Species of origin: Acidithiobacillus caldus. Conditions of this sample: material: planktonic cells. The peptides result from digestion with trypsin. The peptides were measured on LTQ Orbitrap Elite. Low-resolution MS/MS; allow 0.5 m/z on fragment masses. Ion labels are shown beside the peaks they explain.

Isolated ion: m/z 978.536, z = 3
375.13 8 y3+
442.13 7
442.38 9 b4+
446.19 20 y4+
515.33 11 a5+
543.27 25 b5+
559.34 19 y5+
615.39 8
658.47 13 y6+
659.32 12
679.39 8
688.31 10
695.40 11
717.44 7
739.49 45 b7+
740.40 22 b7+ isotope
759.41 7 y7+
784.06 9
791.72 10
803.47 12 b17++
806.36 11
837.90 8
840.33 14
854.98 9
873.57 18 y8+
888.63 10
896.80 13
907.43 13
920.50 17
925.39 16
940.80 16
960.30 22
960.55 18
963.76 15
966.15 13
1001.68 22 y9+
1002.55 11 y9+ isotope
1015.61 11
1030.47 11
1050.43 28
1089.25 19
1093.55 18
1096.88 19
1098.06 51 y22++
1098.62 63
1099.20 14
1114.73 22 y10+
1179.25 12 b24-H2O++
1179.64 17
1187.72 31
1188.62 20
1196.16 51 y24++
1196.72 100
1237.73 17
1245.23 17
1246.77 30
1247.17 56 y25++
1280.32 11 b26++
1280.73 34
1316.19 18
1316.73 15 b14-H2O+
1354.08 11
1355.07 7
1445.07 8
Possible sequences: {"AAWITPVPGGVGPMTVATLLQNTVLAAER": "fairly high"}
PTMs: none; Share of listed intensity explained: 37%; Cleavages seen: 12 of 28; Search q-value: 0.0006; Observed mass: 2932.586 Da